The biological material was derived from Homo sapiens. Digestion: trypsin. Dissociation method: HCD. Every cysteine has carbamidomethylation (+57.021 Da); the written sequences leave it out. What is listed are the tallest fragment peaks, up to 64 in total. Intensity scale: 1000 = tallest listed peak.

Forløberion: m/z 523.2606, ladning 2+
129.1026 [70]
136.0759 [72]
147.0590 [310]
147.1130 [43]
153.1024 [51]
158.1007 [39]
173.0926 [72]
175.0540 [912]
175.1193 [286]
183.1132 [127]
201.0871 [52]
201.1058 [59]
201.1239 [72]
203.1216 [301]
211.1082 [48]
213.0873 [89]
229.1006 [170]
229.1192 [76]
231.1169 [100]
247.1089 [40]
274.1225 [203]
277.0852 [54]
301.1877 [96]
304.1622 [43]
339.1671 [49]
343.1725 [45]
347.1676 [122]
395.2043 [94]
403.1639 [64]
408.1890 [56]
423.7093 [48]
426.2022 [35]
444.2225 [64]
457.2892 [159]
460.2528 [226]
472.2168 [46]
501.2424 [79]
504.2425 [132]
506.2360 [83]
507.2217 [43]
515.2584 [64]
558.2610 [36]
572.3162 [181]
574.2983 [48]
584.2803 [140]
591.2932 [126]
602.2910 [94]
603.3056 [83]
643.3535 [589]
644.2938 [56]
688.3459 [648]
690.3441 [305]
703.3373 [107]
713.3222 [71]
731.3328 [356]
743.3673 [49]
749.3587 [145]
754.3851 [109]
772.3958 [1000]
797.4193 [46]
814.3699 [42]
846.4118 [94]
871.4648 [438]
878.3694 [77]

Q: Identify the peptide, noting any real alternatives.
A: [Carbamyl]-MVEADRPGK
Confidence in the match: 99%
Could also be: nothing close

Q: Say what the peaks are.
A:
| m/z | ion |
|---|---|
| 129.10 | y1-H2O |
| 147.06 | a1 |
| 147.11 | y1 |
| 173.09 | internal EA-CO |
| 175.05 | b1 |
| 201.09 | internal EA |
| 201.12 | internal VE-CO |
| 211.11 | internal VE-H2O |
| 229.12 | internal VE |
| 274.12 | b2 |
| 301.19 | y3 |
| 343.17 | internal ADR |
| 403.16 | b3 |
| 457.29 | y4 |
| 472.22 | internal EADR |
| 572.32 | y5 |
| 643.35 | y6 |
| 754.39 | y7-H2O |
| 772.40 | y7 |
| 871.46 | y8 |

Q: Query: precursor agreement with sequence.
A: m/z (calc) = 523.2584; error = +4.2 ppm.

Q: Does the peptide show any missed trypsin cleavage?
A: No missed sites.

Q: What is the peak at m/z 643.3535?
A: m/z 643.3535 corresponds to y6, i.e. the last 6 residues (ADRPGK), charge 1+.

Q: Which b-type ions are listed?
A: b1, b2 and b3.